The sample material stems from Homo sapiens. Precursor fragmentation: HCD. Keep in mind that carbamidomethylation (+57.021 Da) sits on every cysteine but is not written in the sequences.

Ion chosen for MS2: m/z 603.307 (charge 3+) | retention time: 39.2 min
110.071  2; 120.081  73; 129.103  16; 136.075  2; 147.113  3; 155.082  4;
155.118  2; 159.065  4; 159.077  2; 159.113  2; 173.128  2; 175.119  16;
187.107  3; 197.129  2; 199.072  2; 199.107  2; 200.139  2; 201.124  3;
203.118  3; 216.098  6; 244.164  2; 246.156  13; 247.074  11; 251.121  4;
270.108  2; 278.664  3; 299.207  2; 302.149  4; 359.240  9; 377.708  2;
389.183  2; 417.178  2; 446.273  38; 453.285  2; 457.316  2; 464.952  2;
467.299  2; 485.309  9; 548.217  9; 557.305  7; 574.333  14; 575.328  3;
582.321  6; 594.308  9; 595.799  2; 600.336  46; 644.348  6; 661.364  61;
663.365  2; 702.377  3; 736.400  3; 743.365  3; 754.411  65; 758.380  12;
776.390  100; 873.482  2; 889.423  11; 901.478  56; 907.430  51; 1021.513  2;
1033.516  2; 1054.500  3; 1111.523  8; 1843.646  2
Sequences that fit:
- KVASVDPGFMDSQSLAR	near certain, 99%
PTMs: none
Calculated mass: 1806.8934 Da
Explained intensity: 89%
Cleavages seen: 13 of 16
Protein: Gamma-2-syntrophin (SNTG2, Q9NY99)
Residues: 517-533
Organism: Homo sapiens
Fragment matches:
y7 776.390
imm(F) 120.081
b8 754.411
y6 661.364
b9 901.478
y8 907.430
b6 600.336
y4 446.273
y1 175.119
y5 574.333
y2 246.156
y7-H2O 758.380
int MD 247.074
y8-H2O 889.423
y3 359.240
b5 485.309
int PGFMD 548.217
y10 1111.523
y5-NH3 557.305
int SQ 216.098
b6-H2O 582.321
int PGF 302.149
int PG 155.082
y9 1054.500
b8-H2O 736.400
y5-H2O++ 278.664
int SV 187.107
int SL 201.124
int DPGF 417.178
int SL-CO 173.128
int DPG 270.108
b8++ 377.708
a9 873.482
b5-H2O 467.299
int AS 159.077
int SV-CO 159.113
b3 299.207
a5 457.316